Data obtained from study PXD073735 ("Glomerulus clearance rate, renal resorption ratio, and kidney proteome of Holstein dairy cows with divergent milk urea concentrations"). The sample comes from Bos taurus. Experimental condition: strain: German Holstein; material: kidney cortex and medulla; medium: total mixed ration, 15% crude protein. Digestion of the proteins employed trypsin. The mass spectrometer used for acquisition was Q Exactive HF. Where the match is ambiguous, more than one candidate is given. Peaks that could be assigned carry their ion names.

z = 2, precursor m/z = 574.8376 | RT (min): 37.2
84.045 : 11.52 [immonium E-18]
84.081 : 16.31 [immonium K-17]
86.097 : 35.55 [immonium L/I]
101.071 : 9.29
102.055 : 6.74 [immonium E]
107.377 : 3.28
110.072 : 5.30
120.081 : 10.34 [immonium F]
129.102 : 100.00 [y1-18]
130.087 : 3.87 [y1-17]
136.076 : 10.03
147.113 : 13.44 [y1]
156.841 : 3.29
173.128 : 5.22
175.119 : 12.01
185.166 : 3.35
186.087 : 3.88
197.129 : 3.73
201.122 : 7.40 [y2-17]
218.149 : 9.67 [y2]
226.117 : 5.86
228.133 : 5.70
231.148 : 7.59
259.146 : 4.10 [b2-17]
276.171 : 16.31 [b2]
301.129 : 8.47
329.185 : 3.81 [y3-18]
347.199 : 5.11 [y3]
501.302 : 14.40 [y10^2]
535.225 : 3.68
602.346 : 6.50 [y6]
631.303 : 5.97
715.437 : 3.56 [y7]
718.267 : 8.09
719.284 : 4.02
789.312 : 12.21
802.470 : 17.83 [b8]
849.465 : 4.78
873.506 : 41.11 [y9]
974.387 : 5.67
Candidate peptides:
#1 FKASIAALEAK | secure
Monoisotopic mass: 1147.6601 Da
Mass error: +0.5 ppm
Matched intensity: 71%
Cleavages seen: 7 of 10
Neutral mass: 1147.661 Da
Order taken from the database: A3-S4, A6-L8